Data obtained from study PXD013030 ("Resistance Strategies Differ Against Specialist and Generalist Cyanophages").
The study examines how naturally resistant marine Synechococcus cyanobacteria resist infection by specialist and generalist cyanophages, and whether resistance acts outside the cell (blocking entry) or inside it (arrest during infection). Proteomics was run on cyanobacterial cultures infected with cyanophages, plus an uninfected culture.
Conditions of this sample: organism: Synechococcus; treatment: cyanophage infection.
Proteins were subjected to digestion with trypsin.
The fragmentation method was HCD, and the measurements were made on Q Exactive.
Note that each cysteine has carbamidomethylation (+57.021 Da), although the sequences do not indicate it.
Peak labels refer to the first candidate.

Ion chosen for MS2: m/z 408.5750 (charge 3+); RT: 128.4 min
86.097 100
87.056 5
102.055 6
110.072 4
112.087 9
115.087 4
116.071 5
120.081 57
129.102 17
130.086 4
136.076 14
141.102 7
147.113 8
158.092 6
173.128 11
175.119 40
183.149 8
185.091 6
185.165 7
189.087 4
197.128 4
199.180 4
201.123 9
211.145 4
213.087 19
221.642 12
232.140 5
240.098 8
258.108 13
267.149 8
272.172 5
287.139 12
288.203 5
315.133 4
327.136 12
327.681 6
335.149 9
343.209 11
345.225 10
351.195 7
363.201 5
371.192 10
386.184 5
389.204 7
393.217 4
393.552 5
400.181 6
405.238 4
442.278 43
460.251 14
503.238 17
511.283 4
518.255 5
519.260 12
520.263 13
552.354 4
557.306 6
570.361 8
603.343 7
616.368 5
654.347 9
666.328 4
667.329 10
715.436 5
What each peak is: -
ID: unidentified
Neutral mass: 1222.703 Da